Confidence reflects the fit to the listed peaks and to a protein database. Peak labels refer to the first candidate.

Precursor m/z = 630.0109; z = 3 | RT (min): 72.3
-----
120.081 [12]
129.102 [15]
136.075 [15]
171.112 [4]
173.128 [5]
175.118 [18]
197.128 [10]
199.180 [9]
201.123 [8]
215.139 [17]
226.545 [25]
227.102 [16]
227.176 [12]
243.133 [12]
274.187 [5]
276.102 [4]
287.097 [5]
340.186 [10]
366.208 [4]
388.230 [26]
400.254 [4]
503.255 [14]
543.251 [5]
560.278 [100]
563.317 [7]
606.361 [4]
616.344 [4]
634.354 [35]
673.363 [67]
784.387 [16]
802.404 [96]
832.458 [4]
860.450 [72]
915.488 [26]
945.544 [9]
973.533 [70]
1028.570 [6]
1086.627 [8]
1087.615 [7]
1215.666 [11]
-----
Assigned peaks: 136.075 imm. Y, 171.112 int IG, 173.128 int SI-28, 175.118 y_1, 199.180 int LI-28, 201.123 int SI, 215.139 int EL-28, 227.102 int PE, 227.176 int LI, 243.133 int EL, 274.187 y_2, 287.097 int GDN, 340.186 int PEL, 366.208 b_7^2+, 388.230 y_3, 400.254 b_4, 503.255 y_4, 543.251 y_5-17, 560.278 y_5, 563.317 b_5, 606.361 a_6, 616.344 b_6-18, 634.354 b_6, 673.363 y_6, 784.387 y_7-18, 802.404 y_7, 832.458 a_8, 860.450 b_8, 915.488 y_8, 945.544 a_9, 973.533 b_9, 1028.570 y_9, 1086.627 b_10, 1215.666 b_11
Suggested sequence: KASIYAPELIEIGDNVR
Match confidence: confident, 99%
Monoisotopic mass: 1887.0102 Da
Explained intensity: 91%
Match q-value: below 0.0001
Species: Fervidobacterium pennivorans
Neutral mass: 1887.011 Da
Residues the ladder does not order: K1-I4

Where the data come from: The sample originates from Fervidobacterium pennivorans DSM 9078. Conditions of this sample: strain: DSM 9078; genome: CP003260. Digestion: trypsin. The spectra were recorded on Orbitrap Exploris 480.